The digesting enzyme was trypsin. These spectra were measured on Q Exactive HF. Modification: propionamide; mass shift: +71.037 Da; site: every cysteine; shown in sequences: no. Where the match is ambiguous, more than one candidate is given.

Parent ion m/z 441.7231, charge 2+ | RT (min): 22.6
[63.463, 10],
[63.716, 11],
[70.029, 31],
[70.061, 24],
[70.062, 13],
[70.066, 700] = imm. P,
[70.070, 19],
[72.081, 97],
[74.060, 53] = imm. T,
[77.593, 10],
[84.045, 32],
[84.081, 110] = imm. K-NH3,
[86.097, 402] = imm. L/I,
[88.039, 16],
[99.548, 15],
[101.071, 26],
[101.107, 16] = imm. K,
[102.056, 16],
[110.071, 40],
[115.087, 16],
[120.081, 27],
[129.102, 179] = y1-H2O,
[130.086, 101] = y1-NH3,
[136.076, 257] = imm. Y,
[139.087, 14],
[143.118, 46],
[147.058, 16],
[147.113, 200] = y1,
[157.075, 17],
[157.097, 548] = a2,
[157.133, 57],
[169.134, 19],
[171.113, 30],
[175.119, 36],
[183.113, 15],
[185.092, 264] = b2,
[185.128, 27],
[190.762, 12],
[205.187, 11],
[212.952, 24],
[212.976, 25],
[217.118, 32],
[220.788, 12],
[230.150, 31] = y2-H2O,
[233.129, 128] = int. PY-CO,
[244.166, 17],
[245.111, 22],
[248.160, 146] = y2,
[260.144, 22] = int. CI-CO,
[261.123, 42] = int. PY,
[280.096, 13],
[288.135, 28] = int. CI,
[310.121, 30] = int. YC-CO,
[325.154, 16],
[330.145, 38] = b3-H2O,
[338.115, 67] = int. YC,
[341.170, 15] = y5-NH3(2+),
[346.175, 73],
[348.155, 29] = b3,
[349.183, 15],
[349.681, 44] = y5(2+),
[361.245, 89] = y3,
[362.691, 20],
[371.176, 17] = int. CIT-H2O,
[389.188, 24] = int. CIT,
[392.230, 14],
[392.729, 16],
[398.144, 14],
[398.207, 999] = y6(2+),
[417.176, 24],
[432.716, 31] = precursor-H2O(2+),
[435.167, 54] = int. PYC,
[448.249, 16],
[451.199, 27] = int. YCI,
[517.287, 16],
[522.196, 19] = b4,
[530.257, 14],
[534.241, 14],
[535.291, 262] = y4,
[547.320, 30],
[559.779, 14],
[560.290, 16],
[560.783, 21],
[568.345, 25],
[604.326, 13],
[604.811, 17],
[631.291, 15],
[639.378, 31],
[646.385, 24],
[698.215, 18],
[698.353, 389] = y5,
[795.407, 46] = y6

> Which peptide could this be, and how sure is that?
  SPYCITK 0.99

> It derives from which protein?
D-beta-hydroxybutyrate dehydrogenase, mitochondrial (BDH1, Q02337), residues 206 to 212.

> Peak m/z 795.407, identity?
Identity of m/z 795.407: y6 - the last 6 residues (PYCITK), charge 1+.

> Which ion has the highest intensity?
That's y6(2+) at m/z 398.207, in other words the last 6 residues (PYCITK), charge 2+.

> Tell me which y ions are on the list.
y1, y2, y3, y4, y5 and y6.